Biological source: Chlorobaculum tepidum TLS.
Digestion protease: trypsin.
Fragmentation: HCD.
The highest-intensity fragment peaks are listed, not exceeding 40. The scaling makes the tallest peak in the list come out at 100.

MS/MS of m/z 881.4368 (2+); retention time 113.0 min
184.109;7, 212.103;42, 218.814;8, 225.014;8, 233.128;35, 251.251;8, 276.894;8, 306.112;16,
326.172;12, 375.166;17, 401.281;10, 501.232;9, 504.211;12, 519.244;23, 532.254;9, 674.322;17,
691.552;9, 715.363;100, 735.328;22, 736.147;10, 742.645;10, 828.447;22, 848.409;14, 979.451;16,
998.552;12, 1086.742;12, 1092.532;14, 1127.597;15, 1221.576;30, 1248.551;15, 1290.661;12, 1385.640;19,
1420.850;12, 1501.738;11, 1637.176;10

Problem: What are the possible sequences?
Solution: {"PYPNYEAVIPVENEK": "secure"}

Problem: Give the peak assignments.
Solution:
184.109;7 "?", 212.103;42 "?", 218.814;8 "?", 225.014;8 "?", 233.128;35 "a(2)", 251.251;8 "?", 276.894;8 "?", 306.112;16 "?",
326.172;12 "int PVE", 375.166;17 "int YPN", 401.281;10 "?", 501.232;9 "y(4)-H2O", 504.211;12 "int PNYE", 519.244;23 "y(4)", 532.254;9 "?", 674.322;17 "?",
691.552;9 "?", 715.363;100 "y(6)", 735.328;22 "?", 736.147;10 "?", 742.645;10 "?", 828.447;22 "y(7)", 848.409;14 "?", 979.451;16 "?",
998.552;12 "y(9)", 1086.742;12 "?", 1092.532;14 "?", 1127.597;15 "y(10)", 1221.576;30 "?", 1248.551;15 "?", 1290.661;12 "y(11)", 1385.640;19 "?",
1420.850;12 "?", 1501.738;11 "?", 1637.176;10 "?"

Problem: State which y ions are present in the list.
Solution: y4, y6, y7, y9, y10 and y11.

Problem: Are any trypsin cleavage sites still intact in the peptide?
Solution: None present.

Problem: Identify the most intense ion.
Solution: m/z 715.363 corresponds to y(6), i.e. the last 6 residues (PVENEK), charge 1+.